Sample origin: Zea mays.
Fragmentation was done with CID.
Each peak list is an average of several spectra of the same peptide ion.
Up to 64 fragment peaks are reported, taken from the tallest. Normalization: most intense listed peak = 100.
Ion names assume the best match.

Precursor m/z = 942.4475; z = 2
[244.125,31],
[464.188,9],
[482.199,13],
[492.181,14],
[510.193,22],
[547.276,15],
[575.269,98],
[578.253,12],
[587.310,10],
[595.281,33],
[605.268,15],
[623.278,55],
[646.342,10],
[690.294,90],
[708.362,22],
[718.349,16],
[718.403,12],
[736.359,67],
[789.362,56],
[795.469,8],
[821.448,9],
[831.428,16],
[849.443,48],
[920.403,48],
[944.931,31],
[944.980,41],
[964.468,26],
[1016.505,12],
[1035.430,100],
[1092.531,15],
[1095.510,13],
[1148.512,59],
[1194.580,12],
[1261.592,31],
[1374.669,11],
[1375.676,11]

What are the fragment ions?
{"y5": 575.269, "y6 +D": 690.294, "y7 +V": 789.362, "y8 +M": 920.403, "y9 +D": 1035.430, "y10 +L": 1148.512, "y11 +L": 1261.592, "y12 +L": 1374.669, "b5": 510.193, "b6 +L": 623.278, "b7 +L": 736.359, "b8 +L": 849.443, "b9 +D": 964.468, "b10 +M": 1095.510, "b11 +V": 1194.580, "b5-H2O": 492.181, "b6-H2O": 605.268, "b7-H2O": 718.349, "b8-H2O": 831.428, "a5": 482.199, "a6": 595.281, "a7": 708.362, "a8": 821.448, "y12 13C": 1375.676}

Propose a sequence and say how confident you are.
1. AGMSYLLLDMVDPSESR, probability 99%